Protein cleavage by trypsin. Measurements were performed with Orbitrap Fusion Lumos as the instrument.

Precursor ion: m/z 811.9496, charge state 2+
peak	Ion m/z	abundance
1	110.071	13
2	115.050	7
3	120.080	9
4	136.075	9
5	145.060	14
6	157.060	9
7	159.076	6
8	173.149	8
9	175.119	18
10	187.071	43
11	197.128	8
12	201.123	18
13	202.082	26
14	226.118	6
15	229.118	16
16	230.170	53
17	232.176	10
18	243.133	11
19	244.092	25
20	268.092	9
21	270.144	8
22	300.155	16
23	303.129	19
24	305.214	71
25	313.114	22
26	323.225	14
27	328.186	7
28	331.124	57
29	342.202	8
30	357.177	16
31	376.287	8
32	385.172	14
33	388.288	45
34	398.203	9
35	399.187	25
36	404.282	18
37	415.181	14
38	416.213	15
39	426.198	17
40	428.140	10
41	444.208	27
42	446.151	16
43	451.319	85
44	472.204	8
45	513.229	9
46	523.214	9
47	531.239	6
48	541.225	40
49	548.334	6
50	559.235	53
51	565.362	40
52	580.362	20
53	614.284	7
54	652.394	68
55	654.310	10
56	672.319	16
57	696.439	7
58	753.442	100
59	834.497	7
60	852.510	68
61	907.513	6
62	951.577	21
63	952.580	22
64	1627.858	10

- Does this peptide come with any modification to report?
  Yes, specifically a TMTpro tag on K13.

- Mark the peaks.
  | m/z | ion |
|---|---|
| 451.319 | y1 +K(tmtpro) |
| 565.362 | y2 +N |
| 652.394 | y3 +S |
| 753.442 | y4 +T |
| 852.510 | y5 +V |
| 951.577 | y6 +V |
| 145.060 | b2 +SG |
| 202.082 | b3 +G |
| 331.124 | b4 +E |
| 444.208 | b5 +L |
| 559.235 | b6 +D |
| 672.319 | b7 +I |
| 548.334 | y2-NH3 |
| 834.497 | y5-H2O |
| 313.114 | b4-H2O |
| 426.198 | b5-H2O |
| 541.225 | b6-H2O |
| 654.310 | b7-H2O |
| 303.129 | a4 |
| 416.213 | a5 |
| 531.239 | a6 |
| 115.050 | int GG |
| 159.076 | int GE-CO |
| 187.071 | int GE |
| 201.123 | int VT |
| 229.118 | int LD |
| 243.133 | int EL |
| 244.092 | int GGE |
| 300.155 | int GEL |
| 328.186 | int DIV |
| 342.202 | int LDI |
| 357.177 | int GGEL |
| 415.181 | int GELD |
| 305.214 | whole tag |
| 952.580 | y6 iso1 |

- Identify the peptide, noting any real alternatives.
  SGGELDIVVTSNK(tmtpro) (prob. 99%)

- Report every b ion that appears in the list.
  b2, b3, b4, b5, b6 and b7.

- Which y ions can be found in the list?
  y1, y2, y3, y4, y5 and y6.

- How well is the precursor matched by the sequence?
  The theoretical value, m/z 811.9497, yields a relative error of -0.1 ppm.